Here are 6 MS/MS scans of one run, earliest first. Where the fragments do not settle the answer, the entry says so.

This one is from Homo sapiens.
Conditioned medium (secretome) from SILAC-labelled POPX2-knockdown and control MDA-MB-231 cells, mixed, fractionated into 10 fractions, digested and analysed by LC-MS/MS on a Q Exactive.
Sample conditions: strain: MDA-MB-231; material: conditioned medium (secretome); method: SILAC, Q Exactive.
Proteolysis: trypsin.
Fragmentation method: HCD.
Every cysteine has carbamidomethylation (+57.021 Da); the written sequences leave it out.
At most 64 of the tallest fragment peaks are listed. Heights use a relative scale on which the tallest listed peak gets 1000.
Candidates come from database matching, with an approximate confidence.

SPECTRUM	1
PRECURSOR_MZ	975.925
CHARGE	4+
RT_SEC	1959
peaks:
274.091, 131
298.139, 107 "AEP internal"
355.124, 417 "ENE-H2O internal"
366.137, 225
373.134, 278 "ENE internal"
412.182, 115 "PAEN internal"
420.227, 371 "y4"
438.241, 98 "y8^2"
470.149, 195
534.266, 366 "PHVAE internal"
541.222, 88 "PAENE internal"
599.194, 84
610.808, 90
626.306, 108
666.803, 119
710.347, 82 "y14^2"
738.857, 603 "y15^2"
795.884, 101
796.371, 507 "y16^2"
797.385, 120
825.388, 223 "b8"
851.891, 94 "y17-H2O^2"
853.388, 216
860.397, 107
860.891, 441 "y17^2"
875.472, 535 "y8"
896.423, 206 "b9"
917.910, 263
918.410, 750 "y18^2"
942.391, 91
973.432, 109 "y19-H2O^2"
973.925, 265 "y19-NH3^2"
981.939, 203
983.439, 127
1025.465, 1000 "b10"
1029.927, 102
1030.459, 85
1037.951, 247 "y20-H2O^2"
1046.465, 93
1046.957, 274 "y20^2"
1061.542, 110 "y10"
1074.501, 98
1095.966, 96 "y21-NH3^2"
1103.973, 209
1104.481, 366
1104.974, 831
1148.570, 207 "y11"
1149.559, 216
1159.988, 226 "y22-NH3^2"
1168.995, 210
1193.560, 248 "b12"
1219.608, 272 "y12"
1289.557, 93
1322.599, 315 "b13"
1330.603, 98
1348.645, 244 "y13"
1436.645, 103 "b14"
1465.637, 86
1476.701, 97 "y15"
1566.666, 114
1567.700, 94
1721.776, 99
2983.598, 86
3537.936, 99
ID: TAMSTPHVAEPAENEQDEQDEN(deam)GAEASADLRADAMAK
Probability correct: 60%
Other contenders: TAMSTPHVAEPAENEQ(deam)DEQDENGAEASADLRADAMAK [15%]; TAMSTPHVAEPAEN(deam)EQDEQDENGAEASADLRADAMAK [15%]; TAMSTPHVAEPAENEQDEQDENGAEASADLRADAMAK isolated at M+1 [10%]

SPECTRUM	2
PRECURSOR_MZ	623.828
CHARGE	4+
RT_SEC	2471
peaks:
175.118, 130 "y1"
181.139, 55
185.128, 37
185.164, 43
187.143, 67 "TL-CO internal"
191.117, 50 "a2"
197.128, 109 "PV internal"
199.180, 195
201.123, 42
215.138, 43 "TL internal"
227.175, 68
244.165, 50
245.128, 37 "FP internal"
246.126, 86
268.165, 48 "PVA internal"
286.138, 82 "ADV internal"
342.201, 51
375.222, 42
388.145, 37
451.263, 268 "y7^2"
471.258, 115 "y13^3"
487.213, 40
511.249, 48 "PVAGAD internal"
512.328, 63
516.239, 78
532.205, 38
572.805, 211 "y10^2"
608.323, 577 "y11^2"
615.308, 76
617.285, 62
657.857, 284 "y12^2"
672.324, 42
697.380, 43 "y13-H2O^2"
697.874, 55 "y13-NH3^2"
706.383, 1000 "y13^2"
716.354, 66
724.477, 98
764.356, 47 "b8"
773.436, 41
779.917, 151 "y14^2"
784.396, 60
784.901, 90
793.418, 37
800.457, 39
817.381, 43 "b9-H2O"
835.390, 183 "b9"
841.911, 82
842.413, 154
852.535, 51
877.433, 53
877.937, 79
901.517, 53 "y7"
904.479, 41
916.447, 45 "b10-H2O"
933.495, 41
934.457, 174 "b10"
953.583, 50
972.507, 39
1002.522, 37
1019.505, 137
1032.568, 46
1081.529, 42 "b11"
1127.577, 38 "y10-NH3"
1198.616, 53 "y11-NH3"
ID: AFTKN(deam)GSGAVFPVAGADVQTLRER
Probability correct: 90%
Other contenders: n/a
Order not shown by the fragments: A1-G8, G15-D17, V18-E23

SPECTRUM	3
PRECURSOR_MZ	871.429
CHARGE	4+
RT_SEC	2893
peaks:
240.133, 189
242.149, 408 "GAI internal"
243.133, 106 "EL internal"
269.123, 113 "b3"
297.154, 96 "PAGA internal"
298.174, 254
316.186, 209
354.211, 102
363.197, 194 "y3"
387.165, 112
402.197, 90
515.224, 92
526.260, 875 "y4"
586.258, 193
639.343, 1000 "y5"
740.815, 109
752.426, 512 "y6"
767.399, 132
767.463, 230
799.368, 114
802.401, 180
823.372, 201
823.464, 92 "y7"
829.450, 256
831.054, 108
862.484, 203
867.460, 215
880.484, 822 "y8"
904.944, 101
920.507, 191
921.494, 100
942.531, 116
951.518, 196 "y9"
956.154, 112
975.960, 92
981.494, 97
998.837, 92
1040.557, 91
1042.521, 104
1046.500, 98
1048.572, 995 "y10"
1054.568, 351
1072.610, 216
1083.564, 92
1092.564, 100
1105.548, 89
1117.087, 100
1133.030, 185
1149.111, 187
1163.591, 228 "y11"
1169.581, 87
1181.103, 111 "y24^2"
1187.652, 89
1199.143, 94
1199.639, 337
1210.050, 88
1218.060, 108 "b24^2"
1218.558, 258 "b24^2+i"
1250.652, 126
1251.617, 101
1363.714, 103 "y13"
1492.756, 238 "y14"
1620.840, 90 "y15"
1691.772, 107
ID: GNPICSLHDQGAGGN(deam)GNVLKELSDPAGAIIYTSR
Probability correct: 80%
Other contenders: GNPICSLHDQGAGGNGN(deam)VLKELSDPAGAIIYTSR [15%]

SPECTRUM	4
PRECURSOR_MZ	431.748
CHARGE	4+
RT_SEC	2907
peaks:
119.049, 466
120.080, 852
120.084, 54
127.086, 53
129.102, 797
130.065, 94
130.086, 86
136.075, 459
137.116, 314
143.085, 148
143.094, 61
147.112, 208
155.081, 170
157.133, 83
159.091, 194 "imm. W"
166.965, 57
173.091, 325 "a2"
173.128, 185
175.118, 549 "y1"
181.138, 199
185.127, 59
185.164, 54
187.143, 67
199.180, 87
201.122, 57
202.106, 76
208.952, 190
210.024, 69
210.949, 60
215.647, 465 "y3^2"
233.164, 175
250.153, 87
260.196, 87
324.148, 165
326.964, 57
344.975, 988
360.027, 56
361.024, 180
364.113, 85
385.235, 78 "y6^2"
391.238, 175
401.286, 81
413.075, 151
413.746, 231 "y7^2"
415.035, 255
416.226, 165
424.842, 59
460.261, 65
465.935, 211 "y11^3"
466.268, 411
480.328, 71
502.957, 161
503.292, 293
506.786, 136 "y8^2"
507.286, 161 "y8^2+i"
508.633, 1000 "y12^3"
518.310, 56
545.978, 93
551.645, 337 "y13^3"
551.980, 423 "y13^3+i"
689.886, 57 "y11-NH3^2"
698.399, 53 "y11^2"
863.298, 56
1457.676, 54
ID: AEKNRLWGPLEVRR
Probability correct: 99%
Other contenders: n/a
Order not shown by the fragments: N4-L6, P9-E11, V12-R13

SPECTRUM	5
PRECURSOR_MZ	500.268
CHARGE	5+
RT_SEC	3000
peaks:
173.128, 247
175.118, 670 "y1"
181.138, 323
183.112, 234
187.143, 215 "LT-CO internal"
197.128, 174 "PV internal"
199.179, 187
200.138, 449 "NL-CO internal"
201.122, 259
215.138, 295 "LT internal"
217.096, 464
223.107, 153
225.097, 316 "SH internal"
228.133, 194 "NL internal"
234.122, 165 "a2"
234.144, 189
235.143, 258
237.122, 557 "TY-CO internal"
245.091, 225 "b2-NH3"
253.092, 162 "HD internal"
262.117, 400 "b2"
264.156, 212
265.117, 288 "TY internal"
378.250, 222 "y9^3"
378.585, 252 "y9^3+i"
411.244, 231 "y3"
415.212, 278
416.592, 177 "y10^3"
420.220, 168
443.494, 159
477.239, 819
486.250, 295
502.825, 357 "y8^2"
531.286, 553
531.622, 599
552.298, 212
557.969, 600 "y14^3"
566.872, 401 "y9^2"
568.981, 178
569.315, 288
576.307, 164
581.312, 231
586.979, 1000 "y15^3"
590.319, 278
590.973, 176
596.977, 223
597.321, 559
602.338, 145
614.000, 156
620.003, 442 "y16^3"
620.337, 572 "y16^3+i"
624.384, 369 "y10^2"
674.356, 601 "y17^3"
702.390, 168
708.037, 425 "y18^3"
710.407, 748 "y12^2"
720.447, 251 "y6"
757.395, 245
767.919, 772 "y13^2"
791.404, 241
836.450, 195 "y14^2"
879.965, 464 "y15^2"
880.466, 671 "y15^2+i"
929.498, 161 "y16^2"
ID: FNLTYVSHDGDDKKRPVIVHR isolated at M+1
Probability correct: 90%
Other contenders: n/a
Order not shown by the fragments: F1-N2, G10-D11, K14-R15, P16-I18, V19-H20

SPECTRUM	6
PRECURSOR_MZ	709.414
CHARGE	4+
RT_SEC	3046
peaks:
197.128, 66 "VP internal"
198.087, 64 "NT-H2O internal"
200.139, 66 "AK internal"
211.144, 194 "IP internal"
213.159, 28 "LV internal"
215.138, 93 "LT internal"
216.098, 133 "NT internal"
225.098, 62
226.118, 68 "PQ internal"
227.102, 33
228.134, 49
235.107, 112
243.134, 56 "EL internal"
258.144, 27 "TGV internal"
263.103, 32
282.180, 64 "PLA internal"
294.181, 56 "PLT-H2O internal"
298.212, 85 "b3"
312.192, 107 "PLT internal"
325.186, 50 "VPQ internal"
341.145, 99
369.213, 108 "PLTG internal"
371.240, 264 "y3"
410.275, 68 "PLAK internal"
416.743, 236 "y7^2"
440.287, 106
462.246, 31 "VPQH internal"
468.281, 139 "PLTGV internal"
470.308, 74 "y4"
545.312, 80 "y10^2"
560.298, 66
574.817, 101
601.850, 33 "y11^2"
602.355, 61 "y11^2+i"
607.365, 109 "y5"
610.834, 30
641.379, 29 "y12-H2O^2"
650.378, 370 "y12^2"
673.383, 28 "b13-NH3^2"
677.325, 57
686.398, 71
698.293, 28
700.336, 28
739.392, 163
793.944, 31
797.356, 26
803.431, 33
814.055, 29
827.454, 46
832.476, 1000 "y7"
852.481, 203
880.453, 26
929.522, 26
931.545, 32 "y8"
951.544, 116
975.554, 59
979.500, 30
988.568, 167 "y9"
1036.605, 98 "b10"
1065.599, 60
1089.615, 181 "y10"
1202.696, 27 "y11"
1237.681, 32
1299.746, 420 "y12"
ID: ALIPLAKAEELVNTAPLTGVPQHVPVR isolated at M+1
Probability correct: 90%
Other contenders: n/a
Order not shown by the fragments: A1-I3, P4-E10, L11-A15, P21-Q22, P25-R27